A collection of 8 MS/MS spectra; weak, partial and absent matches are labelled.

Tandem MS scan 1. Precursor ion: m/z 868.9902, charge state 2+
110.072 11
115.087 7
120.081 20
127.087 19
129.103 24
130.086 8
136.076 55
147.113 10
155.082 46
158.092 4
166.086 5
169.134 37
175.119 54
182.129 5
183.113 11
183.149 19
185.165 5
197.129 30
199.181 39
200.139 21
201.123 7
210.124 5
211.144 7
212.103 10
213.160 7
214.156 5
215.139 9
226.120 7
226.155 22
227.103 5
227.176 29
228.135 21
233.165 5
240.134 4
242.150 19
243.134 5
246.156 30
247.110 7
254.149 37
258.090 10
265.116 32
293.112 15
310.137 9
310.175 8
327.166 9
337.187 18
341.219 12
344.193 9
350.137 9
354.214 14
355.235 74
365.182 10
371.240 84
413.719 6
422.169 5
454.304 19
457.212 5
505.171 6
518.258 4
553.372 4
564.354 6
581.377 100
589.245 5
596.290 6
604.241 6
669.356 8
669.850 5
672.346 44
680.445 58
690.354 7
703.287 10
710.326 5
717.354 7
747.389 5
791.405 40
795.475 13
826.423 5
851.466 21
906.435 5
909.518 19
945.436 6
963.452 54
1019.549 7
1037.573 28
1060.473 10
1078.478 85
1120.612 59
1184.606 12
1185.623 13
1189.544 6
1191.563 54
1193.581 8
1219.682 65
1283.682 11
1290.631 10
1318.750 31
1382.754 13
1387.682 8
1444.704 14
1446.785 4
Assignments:
| m/z | ion |
|---|---|
| 175.119 | y(1) +R |
| 371.240 | y(3) +PV |
| 581.377 | y(5) +PI |
| 680.445 | y(6) +V |
| 795.475 | y(7) +D |
| 909.518 | y(8) +N |
| 1037.573 | y(9) +Q |
| 1184.606 | y(10) +M(ox) |
| 1283.682 | y(11) +V |
| 1382.754 | y(12) +V |
| 227.176 | b(2) +LL |
| 355.235 | b(3) +Q |
| 454.304 | b(4) +V |
| 553.372 | b(5) +V |
| 158.092 | y(1)-17 |
| 354.214 | y(3)-17 |
| 564.354 | y(5)-17 |
| 1120.612 | y(10)-64 |
| 1219.682 | y(11)-64 |
| 1318.750 | y(12)-64 |
| 747.389 | y(13)-17^2 |
| 199.181 | a(2) |
| 341.219 | LQV internal |
| 505.171 | M(ox)QND internal |
Candidate: LLQVVM(ox)QNDVPIPVR
Chance of being right: 99%
Mods: oxidation on M6
Specificity: one end was not made by the enzyme

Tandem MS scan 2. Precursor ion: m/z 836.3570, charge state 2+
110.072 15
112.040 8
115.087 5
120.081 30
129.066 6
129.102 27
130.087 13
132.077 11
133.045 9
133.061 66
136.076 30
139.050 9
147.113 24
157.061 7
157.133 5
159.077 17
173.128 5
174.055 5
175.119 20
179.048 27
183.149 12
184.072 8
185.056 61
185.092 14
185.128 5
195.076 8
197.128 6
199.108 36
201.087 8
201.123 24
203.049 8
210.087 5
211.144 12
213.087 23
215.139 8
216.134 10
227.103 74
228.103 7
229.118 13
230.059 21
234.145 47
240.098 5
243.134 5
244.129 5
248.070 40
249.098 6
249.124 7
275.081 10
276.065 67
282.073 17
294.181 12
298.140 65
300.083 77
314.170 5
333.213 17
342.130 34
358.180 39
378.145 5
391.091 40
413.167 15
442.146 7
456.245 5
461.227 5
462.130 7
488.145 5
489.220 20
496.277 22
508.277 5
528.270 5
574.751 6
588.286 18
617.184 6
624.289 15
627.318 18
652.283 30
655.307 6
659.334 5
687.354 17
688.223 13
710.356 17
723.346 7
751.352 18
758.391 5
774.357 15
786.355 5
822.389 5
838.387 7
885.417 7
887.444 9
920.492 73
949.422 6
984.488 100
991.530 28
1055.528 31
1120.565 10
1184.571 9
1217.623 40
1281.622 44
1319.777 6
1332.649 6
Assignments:
| m/z | ion |
|---|---|
| 147.113 | y(1) +K |
| 234.145 | y(2) +S |
| 333.213 | y(3) +V |
| 496.277 | y(4) +Y |
| 627.318 | y(5) +M |
| 774.357 | y(6) +M(ox) |
| 887.444 | y(7) +L |
| 984.488 | y(8) +P |
| 1055.528 | y(9) +A |
| 528.270 | y(9)^2 |
| 1184.571 | y(10) +E |
| 1281.622 | y(11) +P |
| 276.065 | b(2) +N(deam)C(cam) |
| 391.091 | b(3) +D |
| 488.145 | b(4) +P |
| 617.184 | b(5) +E |
| 688.223 | b(6) +A |
| 129.102 | y(1)-18 |
| 130.087 | y(1)-17 |
| 216.134 | y(2)-18 |
| 710.356 | y(6)-64 |
| 920.492 | y(8)-64 |
| 991.530 | y(9)-64 |
| 1120.565 | y(10)-64 |
| 1217.623 | y(11)-64 |
| 1332.649 | y(12)-64 |
| 248.070 | a(2) |
| 298.140 | PEA internal |
| 342.130 | DPE internal |
| 358.180 | PLM(ox) internal |
| 413.167 | DPEA internal |
| 442.146 | M(ox)MY internal |
| 489.220 | PLM(ox)M internal |
| 508.277 | PEAPL internal |
| 652.283 | PLM(ox)MY internal |
| 751.352 | PLM(ox)MYV internal |
| 133.045 | immonium C(cam) |
| 136.076 | immonium Y |
Candidate: N(deam)C(cam)DPEAPLM(ox)MYVSK
Chance of being right: 95%
Mods: deamidation on N1, carbamidomethylation on C2 and oxidation on M9

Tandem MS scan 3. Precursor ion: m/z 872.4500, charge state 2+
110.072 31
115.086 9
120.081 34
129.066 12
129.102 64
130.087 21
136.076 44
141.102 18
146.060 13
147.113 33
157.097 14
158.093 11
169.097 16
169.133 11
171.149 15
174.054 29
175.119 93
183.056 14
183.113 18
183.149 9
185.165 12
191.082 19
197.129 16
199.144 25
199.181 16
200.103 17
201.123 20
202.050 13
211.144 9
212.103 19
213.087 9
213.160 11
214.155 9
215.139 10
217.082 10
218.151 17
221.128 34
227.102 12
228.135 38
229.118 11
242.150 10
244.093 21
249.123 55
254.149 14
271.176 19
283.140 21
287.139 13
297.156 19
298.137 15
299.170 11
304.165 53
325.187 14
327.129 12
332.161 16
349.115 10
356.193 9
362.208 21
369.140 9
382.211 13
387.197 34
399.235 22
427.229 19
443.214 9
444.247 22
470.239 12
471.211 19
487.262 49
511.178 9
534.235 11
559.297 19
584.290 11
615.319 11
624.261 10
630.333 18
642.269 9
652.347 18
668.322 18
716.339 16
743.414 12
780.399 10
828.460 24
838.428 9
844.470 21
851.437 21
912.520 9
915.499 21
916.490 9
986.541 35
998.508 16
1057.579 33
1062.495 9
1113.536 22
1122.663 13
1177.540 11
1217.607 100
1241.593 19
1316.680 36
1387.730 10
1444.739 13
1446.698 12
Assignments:
| m/z | ion |
|---|---|
| 175.119 | y(1) +R |
| 559.297 | y(5) |
| 630.333 | y(6) +A |
| 743.414 | y(7) +L |
| 844.470 | y(8) +T |
| 915.499 | y(9) +A |
| 986.541 | y(10) +A |
| 1057.579 | y(11) +A |
| 1217.607 | y(12) +C(cam) |
| 1316.680 | y(13) +V |
| 1387.730 | y(14) +A |
| 1444.739 | y(15) +G |
| 157.097 | b(2) +GV |
| 228.135 | b(3) +A |
| 299.170 | b(4) +A |
| 356.193 | b(5) +G |
| 427.229 | b(6) +A |
| 158.093 | y(1)-17 |
| 668.322 | b(8)-18 |
| 129.102 | a(2) |
| 271.176 | a(4) |
| 399.235 | a(6) |
| 200.103 | AAG internal |
| 242.150 | VAA internal |
Candidate: GVAAGAVC(cam)AAATLAAQNAR via the M+1 peak
Chance of being right: 99%
Mods: carbamidomethylation on C8

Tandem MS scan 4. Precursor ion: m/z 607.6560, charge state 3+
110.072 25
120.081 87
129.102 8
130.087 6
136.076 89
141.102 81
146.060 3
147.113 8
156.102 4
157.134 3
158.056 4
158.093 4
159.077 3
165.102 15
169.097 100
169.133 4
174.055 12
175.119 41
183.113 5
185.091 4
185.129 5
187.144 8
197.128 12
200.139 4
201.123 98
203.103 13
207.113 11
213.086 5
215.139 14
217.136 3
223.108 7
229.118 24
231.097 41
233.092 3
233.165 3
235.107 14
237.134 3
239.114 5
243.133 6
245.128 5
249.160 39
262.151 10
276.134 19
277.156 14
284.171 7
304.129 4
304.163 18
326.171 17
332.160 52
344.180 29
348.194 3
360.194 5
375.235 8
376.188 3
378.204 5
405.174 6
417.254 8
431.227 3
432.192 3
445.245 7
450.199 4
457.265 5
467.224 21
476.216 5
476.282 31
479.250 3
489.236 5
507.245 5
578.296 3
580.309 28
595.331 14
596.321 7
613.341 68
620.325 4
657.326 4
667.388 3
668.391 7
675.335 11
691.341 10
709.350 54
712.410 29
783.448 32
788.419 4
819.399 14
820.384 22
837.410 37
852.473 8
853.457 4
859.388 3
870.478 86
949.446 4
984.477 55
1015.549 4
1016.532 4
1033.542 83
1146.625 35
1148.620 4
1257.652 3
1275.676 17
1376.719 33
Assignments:
| m/z | ion |
|---|---|
| 175.119 | y(1) +R |
| 262.151 | y(2) +S |
| 375.235 | y(3) +I |
| 476.282 | y(4) +T |
| 613.341 | y(5) +H |
| 712.410 | y(6) +V |
| 783.448 | y(7) +A |
| 870.478 | y(8) +S |
| 1033.542 | y(9) +Y |
| 1146.625 | y(10) +L |
| 1275.676 | y(11) +E |
| 1376.719 | y(12) +T |
| 169.097 | b(2) +PA |
| 332.160 | b(3) +Y |
| 445.245 | b(4) +I |
| 675.335 | b(6) +TE |
| 788.419 | b(7) +L |
| 158.093 | y(1)-17 |
| 595.331 | y(5)-18 |
| 596.321 | y(5)-17 |
| 348.194 | y(6)-17^2 |
| 852.473 | y(8)-18 |
| 853.457 | y(8)-17 |
| 1257.652 | y(11)-18 |
| 657.326 | b(6)-18 |
| 141.102 | a(2) |
| 304.163 | a(3) |
| 159.077 | SA internal |
| 183.113 | IS-18 internal |
| 187.144 | IT-28 internal |
| 197.128 | IT-18 internal |
| 201.123 | IS internal |
| 203.103 | TE-28 internal |
| 207.113 | AY-28 internal |
| 213.086 | TE-18 internal |
| 215.139 | IT internal |
| 231.097 | TE internal |
| 235.107 | AY internal |
| 237.134 | VH internal |
| 239.114 | HT internal |
| 243.133 | EL internal |
| 249.160 | YI-28 internal |
| 277.156 | YI internal |
| 326.171 | ITE-18 internal |
| 344.180 | ITE internal |
| 360.194 | YIT-18 internal |
| 378.204 | YIT internal |
| 457.265 | ITEL internal |
| 507.245 | YITE internal |
| 110.072 | immonium H |
| 136.076 | immonium Y |
Candidate: PAYITELYSAVHTISR
Chance of being right: 99%
Mods: none

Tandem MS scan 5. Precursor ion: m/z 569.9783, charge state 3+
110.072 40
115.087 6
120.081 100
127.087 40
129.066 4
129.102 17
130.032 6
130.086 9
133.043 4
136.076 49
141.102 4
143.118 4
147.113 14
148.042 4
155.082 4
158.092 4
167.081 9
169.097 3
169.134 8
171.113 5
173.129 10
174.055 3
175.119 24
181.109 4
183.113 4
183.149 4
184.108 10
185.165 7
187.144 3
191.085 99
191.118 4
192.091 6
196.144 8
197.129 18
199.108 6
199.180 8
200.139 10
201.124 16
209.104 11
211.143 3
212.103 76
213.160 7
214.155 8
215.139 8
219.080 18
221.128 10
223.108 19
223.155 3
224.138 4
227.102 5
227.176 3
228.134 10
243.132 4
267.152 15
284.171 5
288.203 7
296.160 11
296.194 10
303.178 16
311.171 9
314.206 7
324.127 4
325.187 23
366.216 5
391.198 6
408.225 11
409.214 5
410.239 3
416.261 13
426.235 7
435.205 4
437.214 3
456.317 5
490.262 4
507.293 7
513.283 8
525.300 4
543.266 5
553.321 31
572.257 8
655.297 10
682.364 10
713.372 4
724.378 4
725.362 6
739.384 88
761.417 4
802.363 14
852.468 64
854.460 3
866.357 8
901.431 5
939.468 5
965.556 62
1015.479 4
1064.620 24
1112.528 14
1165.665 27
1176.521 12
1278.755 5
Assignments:
| m/z | ion |
|---|---|
| 175.119 | y(1) +R |
| 303.178 | y(3) +GA |
| 416.261 | y(4) +I |
| 553.321 | y(5) +H |
| 682.364 | y(6) +E |
| 739.384 | y(7) +G |
| 852.468 | y(8) +I |
| 965.556 | y(9) +L |
| 1064.620 | y(10) +V |
| 1165.665 | y(11) +T |
| 1278.755 | y(12) +L |
| 219.080 | b(2) +M(ox)A |
| 158.092 | y(1)-17 |
| 155.082 | b(2)-64 |
| 725.362 | b(7)-18 |
| 191.085 | a(2) |
| 854.460 | precursor^2 |
| 296.194 | LTV-18 internal |
| 314.206 | LTV internal |
| 324.127 | GEH internal |
| 325.187 | PNL internal |
| 426.235 | PNLT internal |
| 437.214 | IGEH internal |
| 525.300 | PNLTV internal |
| 110.072 | immonium H |
Candidate: M(ox)APNLTVLIGEHIGAR
Chance of being right: 99%
Mods: oxidation on M1
Specificity: one end was not made by the enzyme

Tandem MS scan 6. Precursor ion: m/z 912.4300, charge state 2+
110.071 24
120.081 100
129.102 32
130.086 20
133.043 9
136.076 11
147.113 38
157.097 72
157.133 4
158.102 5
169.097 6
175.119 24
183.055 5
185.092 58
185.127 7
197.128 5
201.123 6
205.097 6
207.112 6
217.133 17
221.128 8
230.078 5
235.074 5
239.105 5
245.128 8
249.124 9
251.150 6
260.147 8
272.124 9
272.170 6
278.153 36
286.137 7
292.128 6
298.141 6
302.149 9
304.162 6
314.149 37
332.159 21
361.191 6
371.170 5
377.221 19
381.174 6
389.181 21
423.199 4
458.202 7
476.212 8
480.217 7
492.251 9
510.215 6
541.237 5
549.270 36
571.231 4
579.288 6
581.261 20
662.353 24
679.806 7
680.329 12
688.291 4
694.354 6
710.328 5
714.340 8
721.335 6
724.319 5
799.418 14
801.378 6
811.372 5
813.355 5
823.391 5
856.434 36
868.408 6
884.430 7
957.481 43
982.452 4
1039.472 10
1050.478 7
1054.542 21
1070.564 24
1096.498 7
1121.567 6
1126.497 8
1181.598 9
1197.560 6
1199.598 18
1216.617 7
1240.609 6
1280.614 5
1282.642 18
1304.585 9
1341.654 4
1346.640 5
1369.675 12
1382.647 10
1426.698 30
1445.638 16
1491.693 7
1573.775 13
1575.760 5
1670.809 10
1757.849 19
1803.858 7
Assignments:
| m/z | ion |
|---|---|
| 147.113 | y(1) +K |
| 278.153 | y(2) +M |
| 377.221 | y(3) +V |
| 492.251 | y(4) +D |
| 549.270 | y(5) +G |
| 662.353 | y(6) +L |
| 799.418 | y(7) +H |
| 856.434 | y(8) +G |
| 957.481 | y(9) +T |
| 1070.564 | y(10) +L |
| 1199.598 | y(11) +E |
| 1346.640 | y(12) +M(ox) |
| 185.092 | b(2) +SP |
| 332.159 | b(3) +F |
| 389.181 | b(4) +G |
| 476.212 | b(5) +S |
| 1445.638 | b(14) |
| 129.102 | y(1)-18 |
| 130.086 | y(1)-17 |
| 1181.598 | y(11)-18 |
| 1282.642 | y(12)-64 |
| 1369.675 | y(13)-64 |
| 1426.698 | y(14)-64 |
| 1573.775 | y(15)-64 |
| 1670.809 | y(16)-64 |
| 314.149 | b(3)-18 |
| 371.170 | b(4)-18 |
| 458.202 | b(5)-18 |
| 688.291 | b(7)-64 |
| 801.378 | b(8)-64 |
| 1096.498 | b(11)-64 |
| 157.097 | a(2) |
| 304.162 | a(3) |
| 205.097 | FG internal |
| 217.133 | PF-28 internal |
| 235.074 | SM(ox) internal |
| 245.128 | PF internal |
| 251.150 | HL internal |
| 272.124 | GDV internal |
| 292.128 | FGS internal |
| 302.149 | PFG internal |
| 423.199 | HLGD internal |
| 110.071 | immonium H |
| 120.081 | immonium F |
| 158.102 | a(2) 13C |
Candidate: SPFGSM(ox)ELTGHLGDVMK via the M+2 peak
Chance of being right: 99%
Mods: oxidation on M6

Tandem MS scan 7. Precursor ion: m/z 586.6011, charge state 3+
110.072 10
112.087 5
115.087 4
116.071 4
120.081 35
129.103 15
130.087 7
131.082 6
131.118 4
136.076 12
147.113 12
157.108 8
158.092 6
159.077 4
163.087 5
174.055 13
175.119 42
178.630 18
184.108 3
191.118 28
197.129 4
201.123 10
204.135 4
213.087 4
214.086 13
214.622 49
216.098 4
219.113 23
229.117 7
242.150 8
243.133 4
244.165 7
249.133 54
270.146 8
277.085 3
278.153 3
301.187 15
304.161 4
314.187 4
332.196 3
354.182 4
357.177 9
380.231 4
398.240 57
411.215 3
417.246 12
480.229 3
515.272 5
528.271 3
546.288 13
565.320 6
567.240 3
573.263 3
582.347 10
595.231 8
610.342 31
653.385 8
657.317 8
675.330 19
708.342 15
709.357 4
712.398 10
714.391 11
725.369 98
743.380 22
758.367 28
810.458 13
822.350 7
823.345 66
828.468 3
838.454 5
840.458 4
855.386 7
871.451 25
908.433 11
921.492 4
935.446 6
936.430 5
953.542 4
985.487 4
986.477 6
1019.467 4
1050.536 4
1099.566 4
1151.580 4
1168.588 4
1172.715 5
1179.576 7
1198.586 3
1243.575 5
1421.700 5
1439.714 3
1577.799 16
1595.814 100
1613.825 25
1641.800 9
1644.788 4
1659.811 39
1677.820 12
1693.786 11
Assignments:
| m/z | ion |
|---|---|
| 175.119 | y(1) +R |
| 304.161 | y(2) +E |
| 417.246 | y(3) +L |
| 546.288 | y(4) +E |
| 675.330 | y(5) +E |
| 935.446 | y(7) +IM(ox) |
| 157.108 | b(2)^2 +RR |
| 214.622 | b(3)^2 +D |
| 595.231 | b(4) +S(ph) |
| 823.345 | b(6) +LD |
| 936.430 | b(7) +I |
| 158.092 | y(1)-17 |
| 657.317 | y(5)-18 |
| 758.367 | y(6)-64 |
| 871.451 | y(7)-64 |
| 986.477 | y(8)-64 |
| 1099.566 | y(9)-64 |
| 249.133 | b(4)-98^2 |
| 610.342 | b(5)-98 |
| 725.369 | b(6)-98 |
| 838.454 | b(7)-98 |
| 985.487 | b(8)-98 |
| 1019.467 | b(8)-64 |
| 1243.575 | b(10)-98 |
| 567.240 | a(4) |
| 908.433 | a(7) |
| 112.087 | immonium R-17 |
Candidate: RRDS(ph)LDIM(ox)EELER
Chance of being right: 60%

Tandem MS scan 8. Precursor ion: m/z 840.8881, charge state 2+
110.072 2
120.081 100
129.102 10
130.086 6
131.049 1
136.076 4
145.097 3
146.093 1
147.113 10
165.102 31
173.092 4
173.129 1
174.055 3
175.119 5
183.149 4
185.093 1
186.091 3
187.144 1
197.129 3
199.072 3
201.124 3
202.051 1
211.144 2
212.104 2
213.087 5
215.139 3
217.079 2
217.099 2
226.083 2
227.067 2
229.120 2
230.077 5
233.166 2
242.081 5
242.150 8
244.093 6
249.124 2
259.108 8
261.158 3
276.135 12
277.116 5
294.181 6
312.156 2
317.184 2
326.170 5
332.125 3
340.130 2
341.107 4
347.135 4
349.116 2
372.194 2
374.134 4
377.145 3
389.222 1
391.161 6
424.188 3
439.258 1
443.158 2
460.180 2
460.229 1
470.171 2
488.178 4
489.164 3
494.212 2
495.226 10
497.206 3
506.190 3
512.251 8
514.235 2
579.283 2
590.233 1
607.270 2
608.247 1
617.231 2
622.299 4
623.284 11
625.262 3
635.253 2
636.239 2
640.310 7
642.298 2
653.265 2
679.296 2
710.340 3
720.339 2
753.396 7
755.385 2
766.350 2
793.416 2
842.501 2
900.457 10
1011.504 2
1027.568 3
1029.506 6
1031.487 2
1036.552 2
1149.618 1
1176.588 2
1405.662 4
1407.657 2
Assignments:
| m/z | ion |
|---|---|
| 147.113 | y(1) +K |
| 294.181 | y(2) +F |
| 512.251 | y(3) +W(diox) |
| 640.310 | y(4) +Q |
| 753.396 | y(5) +L |
| 900.457 | y(6) +F |
| 1029.506 | y(7) +E |
| 1176.588 | y(8) +F |
| 1405.662 | y(10) +DN |
| 276.135 | b(2) +FQ |
| 391.161 | b(3) +D |
| 129.102 | y(1)-18 |
| 130.086 | y(1)-17 |
| 495.226 | y(3)-17 |
| 622.299 | y(4)-18 |
| 623.284 | y(4)-17 |
| 1011.504 | y(7)-18 |
| 259.108 | b(2)-17 |
| 374.134 | b(3)-17 |
| 488.178 | b(4)-17 |
| 635.253 | b(5)-17 |
| 230.077 | DN internal |
| 233.166 | FL-28 internal |
| 242.150 | LQ internal |
| 244.093 | QD internal |
| 261.158 | FL internal |
| 347.135 | QW(diox) internal |
| 377.145 | DNF internal |
| 389.222 | FLQ internal |
| 424.188 | FEF internal |
| 506.190 | DNFE internal |
| 120.081 | immonium F |
Candidate: FQDNFEFLQW(diox)FK
Chance of being right: 90%
Mods: dioxidation on W10

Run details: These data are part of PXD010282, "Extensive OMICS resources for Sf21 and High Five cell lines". The study covers Spodoptera frugiperda and Trichoplusia ni. Proteins were subjected to digestion with trypsin. These are deconvoluted peaks, so an ion of higher charge, the precursor included, can appear at its 1+ m/z.